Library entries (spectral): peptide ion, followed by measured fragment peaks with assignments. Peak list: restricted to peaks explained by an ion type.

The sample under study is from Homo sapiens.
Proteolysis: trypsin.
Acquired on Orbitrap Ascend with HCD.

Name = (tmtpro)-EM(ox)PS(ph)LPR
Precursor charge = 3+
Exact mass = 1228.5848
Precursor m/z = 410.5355
mass	I(rel)	Annotation
158.092	4	y1-NH3
175.119	16	y1
254.161	1	y2-H2O
255.145	25	y2-NH3
265.058	1	int(PS(ph))
272.171	23	y2
276.169	2	y5-H3PO4²⁺
305.214	22	tag ion
325.157	9	y5²⁺
385.255	10	y3
389.203	7	precursor-CH4SO³⁺
406.262	12	a1
434.257	100	b1
454.277	23	y4-H3PO4
517.294	11	b2-CH4SO
551.329	91	y5-H3PO4
581.293	12	b2
747.367	1	b4-H3PO4
//
Match confidence: 0.99

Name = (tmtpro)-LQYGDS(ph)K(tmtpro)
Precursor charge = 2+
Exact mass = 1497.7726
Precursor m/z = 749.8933
mass	I(rel)	Annotation
136.076	2	imm Y
305.214	9	tag ion
390.303	5	a1
418.298	15	b1
451.320	8	y1
518.360	2	a2
520.341	6	y2-H3PO4
546.356	12	b2
618.317	5	y2
635.369	2	y3-H3PO4
681.424	2	a3
692.392	10	b3-NH3
700.904	100	precursor-H3PO4²⁺
709.420	7	b3
766.442	4	b4
790.367	2	y4
855.452	10	y5-H3PO4
881.467	15	b5
950.489	7	b6-H3PO4
953.430	2	y5
983.512	4	y6-H3PO4
//
Match confidence: 0.99

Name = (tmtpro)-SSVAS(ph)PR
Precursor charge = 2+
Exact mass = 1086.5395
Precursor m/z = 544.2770
mass	I(rel)	Annotation
175.119	4	y1
255.145	2	y2-NH3
272.171	26	y2
392.246	1	b1
479.278	1	b2
495.288	100	precursor-H3PO4²⁺
535.271	1	precursor-H2O²⁺
578.346	3	b3
649.384	1	b4
718.405	18	b5-H3PO4
//
Match confidence: 0.99

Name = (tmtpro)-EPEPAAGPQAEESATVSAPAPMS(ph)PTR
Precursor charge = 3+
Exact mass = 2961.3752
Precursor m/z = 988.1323
mass	I(rel)	Annotation
155.081	6	int(GP)
173.092	5	int(AT)
175.119	6	y1
198.124	5	int(PQ-CO)
201.087	8	int(AE)
226.118	33	int(PQ)
227.103	5	int(PE)
240.134	4	int(PAA)
241.081	5	int(EE-H2O)
259.092	6	int(EE)
283.139	20	int(GPQ)
297.155	12	int(PQA)
354.177	10	int(AGPQ)
373.219	32	y3
426.197	15	int(PQAE)
434.257	69	b1
522.266	6	int(PAAGPQ)
555.240	6	int(PQAEE)
632.357	5	a3
660.352	81	b3
670.334	27	y6-H3PO4
741.371	5	y7-H3PO4
757.404	7	b4
768.310	20	y6
800.447	8	a5
828.442	61	b5
838.422	98	y8-H3PO4
871.485	11	a6
899.478	100	b6
909.461	27	y9-H3PO4
936.399	55	y8
956.500	85	b7
996.491	67	y10-H3PO4
1007.435	9	y9
1094.468	40	y10
1095.560	16	y11-H3PO4
1181.612	23	b9
1193.532	10	y11
1196.608	16	y12-H3PO4
1252.649	14	b10
1267.639	5	y13-H3PO4
1294.587	11	y12
1354.672	7	y14-H3PO4
1381.686	14	b11
1510.731	9	b12
1612.772	6	y16-H3PO4
//
Match confidence: 0.99